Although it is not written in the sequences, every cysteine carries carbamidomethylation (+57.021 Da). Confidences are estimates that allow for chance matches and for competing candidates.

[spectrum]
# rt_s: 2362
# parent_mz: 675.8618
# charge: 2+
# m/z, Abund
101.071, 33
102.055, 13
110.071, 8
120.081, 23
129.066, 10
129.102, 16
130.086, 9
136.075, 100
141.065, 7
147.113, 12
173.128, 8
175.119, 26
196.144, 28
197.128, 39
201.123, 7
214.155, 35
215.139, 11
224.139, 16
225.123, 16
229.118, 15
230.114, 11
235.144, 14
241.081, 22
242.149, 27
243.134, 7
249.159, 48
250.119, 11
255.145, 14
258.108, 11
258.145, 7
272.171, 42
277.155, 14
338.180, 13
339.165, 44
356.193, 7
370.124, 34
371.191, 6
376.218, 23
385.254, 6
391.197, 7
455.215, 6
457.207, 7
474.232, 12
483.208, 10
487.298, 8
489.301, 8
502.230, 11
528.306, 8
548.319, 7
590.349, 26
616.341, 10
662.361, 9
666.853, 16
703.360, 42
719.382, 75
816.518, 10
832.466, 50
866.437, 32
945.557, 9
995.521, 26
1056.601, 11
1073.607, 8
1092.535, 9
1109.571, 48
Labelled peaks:
* 101.07 = a1
* 136.08 = imm Y
* 175.12 = y1
* 214.16 = a2
* 224.14 = b2-H2O
* 225.12 = b2-NH3
* 242.15 = b2
* 249.16 = int. YL-CO
* 255.15 = y2-NH3
* 272.17 = y2
* 277.16 = int. YL
* 338.18 = b3-H2O
* 339.17 = b3-NH3
* 356.19 = b3
* 385.25 = y3
* 391.20 = int. LNY
* 502.23 = b4-NH3
* 548.32 = y4
* 662.36 = y5
* 666.85 = precursor-H2O++
* 719.38 = y6
* 832.47 = y7
* 995.52 = y8
* 1092.54 = y9-NH3
* 1109.57 = y9
First choice: QLNYLGNYIPR (99%)
Protein: Procollagen-lysine,2-oxoglutarate 5-dioxygenase 1 (PLOD1, Q02809) | Protein positions: 249-259 | Protein's organism: Homo sapiens

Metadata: The sample comes from Homo sapiens. Sample conditions: run type: fraction series; strain: MHCC97H; material: cells; health: hepatocellular carcinoma; method: Q Exactive, data-dependent LC-MS/MS. Spectra were acquired by HCD fragmentation.